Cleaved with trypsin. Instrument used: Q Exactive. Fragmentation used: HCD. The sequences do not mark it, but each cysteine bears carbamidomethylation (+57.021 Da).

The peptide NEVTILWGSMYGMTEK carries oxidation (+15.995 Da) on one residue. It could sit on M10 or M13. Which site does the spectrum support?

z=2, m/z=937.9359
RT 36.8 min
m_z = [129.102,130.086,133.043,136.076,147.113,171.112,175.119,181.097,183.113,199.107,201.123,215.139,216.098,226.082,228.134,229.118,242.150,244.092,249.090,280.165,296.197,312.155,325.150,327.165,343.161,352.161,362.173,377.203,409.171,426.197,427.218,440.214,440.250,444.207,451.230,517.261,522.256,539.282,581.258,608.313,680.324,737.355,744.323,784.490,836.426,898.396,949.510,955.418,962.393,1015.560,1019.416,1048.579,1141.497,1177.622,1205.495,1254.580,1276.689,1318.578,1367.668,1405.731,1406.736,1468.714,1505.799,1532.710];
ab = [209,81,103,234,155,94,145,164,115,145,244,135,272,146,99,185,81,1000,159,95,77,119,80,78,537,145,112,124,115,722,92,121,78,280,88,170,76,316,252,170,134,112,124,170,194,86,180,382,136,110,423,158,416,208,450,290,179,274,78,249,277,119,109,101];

The modified residue is M13: NEVTILWGSMYGM[+15.9949]TEK. The site that agrees with y5 at 581.258 and y6 at 744.323 is M13 and not M10.

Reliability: high
Ions assigned: [(147.113, "y1"), (377.203, "y3"), (581.258, "y5"), (744.323, "y6"), (962.393, "y8"), (1019.416, "y9"), (1205.495, "y10"), (1318.578, "y11"), (1532.710, "y13"), (244.092, "b2"), (343.161, "b3"), (444.207, "b4"), (129.102, "y1-H2O"), (130.086, "y1-NH3"), (517.261, "y5-CH4SO"), (680.324, "y6-CH4SO"), (898.396, "y8-CH4SO"), (955.418, "y9-CH4SO"), (1141.497, "y10-CH4SO"), (1254.580, "y11-CH4SO"), (1367.668, "y12-CH4SO"), (1468.714, "y13-CH4SO"), (226.082, "b2-H2O"), (325.150, "b3-H2O"), (426.197, "b4-H2O"), (539.282, "b5-H2O"), (216.098, "a2"), (183.113, "int. VT-H2O"), (201.123, "int. VT"), (215.139, "int. TI"), (229.118, "int. EV"), (249.090, "int. M[+15.9949]T"), (136.076, "immonium Y")]